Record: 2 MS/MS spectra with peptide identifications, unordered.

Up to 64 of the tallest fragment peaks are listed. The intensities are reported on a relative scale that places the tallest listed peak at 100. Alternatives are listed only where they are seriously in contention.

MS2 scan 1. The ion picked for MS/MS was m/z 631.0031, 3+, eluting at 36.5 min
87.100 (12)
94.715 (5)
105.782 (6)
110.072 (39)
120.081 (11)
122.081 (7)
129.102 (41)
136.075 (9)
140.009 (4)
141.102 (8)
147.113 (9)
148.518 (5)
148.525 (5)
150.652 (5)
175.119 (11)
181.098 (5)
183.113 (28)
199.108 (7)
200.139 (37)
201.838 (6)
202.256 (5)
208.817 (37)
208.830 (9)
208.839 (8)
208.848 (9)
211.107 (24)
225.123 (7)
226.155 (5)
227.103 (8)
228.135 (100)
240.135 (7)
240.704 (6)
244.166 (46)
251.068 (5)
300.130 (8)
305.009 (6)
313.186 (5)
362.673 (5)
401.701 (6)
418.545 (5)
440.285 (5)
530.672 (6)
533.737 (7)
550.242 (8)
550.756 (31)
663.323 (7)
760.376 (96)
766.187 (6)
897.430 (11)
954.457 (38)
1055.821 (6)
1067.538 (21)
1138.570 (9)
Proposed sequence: INLNGGAIALGHPLGCSGAR - 0.90
Elemental formula: C80H135N27O24S | Matched intensity: 51%
Peaks accounted for:
110.072 → imm(H)
175.119 → y1
200.139 → a2
211.107 → b2-NH3
228.135 → b2
300.130 → internal NGGA
313.186 → internal GAIA
550.242 → y6
663.323 → y7
760.376 → y8
897.430 → y9
954.457 → y10
1067.538 → y11
1138.570 → y12

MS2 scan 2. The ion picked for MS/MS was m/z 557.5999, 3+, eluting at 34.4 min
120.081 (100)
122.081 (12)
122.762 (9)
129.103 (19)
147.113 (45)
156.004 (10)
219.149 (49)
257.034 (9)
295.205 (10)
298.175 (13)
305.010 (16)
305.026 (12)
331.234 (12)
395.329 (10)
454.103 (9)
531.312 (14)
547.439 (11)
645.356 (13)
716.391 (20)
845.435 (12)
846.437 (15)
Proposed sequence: VFFCNSGAEANEAALK - 0.90
Elemental formula: C73H111N19O24S | Matched intensity: 67%
Peaks accounted for:
120.081 → imm(F)
129.103 → y1-H2O
147.113 → y1
219.149 → a2
331.234 → y3
531.312 → y5
645.356 → y6
716.391 → y7
845.435 → y8

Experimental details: Enzyme used for proteolysis: trypsin. Fragmentation by HCD; spectra measured on Q Exactive HF.